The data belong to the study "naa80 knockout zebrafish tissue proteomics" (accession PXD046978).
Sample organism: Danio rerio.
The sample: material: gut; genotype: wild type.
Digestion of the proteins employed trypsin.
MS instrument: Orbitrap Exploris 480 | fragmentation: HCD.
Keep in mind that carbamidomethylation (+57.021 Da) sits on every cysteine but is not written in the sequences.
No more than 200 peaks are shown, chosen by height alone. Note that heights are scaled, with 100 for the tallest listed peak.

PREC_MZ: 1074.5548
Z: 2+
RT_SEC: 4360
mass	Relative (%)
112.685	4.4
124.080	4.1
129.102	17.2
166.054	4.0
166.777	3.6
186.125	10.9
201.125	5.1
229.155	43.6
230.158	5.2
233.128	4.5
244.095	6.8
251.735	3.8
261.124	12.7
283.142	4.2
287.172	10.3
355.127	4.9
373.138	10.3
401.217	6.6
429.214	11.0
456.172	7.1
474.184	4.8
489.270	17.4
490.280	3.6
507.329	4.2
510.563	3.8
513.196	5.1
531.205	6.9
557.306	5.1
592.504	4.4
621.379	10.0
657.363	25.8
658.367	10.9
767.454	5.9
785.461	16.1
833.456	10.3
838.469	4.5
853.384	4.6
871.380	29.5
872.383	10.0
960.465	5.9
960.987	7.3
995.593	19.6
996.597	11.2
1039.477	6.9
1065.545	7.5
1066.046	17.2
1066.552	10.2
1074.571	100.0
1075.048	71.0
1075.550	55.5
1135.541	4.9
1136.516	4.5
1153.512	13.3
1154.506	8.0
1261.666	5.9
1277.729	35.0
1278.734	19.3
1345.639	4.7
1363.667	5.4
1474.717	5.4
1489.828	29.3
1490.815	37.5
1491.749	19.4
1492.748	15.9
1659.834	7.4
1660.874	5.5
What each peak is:
m/z 229.155: y2
m/z 1277.729: y12
m/z 871.380: b8
m/z 1489.828: y14
m/z 657.363: y6
m/z 995.593: y9
m/z 1491.749: b14
m/z 1278.734: y12 isotope
m/z 489.270: y4
m/z 1066.046: prec-NH3^2
m/z 785.461: y7
m/z 1492.748: b14 isotope
m/z 1153.512: b11
m/z 261.124: internal PY
m/z 996.597: y9 isotope
m/z 429.214: internal PAPY
m/z 186.125: internal GK
m/z 658.367: y6 isotope
m/z 287.172: internal TGK
m/z 373.138: b3
m/z 1066.552: prec-NH3^2 isotope
m/z 872.383: b8 isotope
m/z 1154.506: b11 isotope
m/z 1065.545: prec-H2O^2
m/z 1659.834: b16
m/z 456.172: b4-H2O
m/z 531.205: b5
m/z 1039.477: b10
m/z 244.095: b2
m/z 1363.667: b13
m/z 1474.717: b14-NH3
m/z 230.158: y2 isotope
m/z 513.196: b5-H2O
m/z 355.127: b3-H2O
m/z 474.184: b4
m/z 1345.639: b13-H2O
m/z 233.128: internal PY-CO
m/z 283.142: internal PAN
m/z 507.329: internal PIKPA
Plausible peptides:
1) ENETGKPDPANPIKPAPYPL, probability 0.99
Mods: none | Calculated monoisotopic mass: 2147.0899 Da | Explained intensity: 55% | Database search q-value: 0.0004 | Source protein: 3-hydroxyanthranilate 3,4-dioxygenase (haao, Q5U3F8) | Residues: 156-175 | Precursor neutral mass: 2147.095 Da | Order not fixed by the main ion series: E1-N2, P7-D8, P9-A10, P12-I13, P15-A16, P17-Y18, P19-L20